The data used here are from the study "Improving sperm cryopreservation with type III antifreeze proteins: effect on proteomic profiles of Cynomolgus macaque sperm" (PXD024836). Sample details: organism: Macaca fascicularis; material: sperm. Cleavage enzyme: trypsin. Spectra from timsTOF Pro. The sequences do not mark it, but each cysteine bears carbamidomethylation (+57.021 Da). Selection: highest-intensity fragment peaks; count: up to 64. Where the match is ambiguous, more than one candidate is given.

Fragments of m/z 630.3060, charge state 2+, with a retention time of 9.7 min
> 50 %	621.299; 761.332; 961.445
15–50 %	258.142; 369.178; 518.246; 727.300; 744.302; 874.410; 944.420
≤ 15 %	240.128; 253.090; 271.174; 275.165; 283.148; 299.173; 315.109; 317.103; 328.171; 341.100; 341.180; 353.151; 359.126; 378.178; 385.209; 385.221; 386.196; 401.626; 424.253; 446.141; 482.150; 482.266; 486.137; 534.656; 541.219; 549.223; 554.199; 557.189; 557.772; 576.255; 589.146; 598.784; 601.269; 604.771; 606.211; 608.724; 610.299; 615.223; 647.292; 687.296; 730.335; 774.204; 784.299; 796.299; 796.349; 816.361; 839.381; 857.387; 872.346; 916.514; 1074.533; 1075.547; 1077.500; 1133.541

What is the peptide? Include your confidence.
#1 QGISINEDQQK (prob. 99%)

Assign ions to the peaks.
m/z 258.142: y2-NH3
m/z 271.174: a3
m/z 275.165: y2
m/z 299.173: b3
m/z 369.178: b4-NH3
m/z 386.196: b4
m/z 482.266: b5-NH3
m/z 518.246: y4
m/z 557.772: y10-NH3^2
m/z 621.299: prec-H2O^2
m/z 647.292: y5
m/z 744.302: y6-NH3
m/z 761.332: y6
m/z 839.381: b8-H2O
m/z 857.387: b8
m/z 874.410: y7
m/z 944.420: y8-NH3
m/z 961.445: y8
m/z 1074.533: y9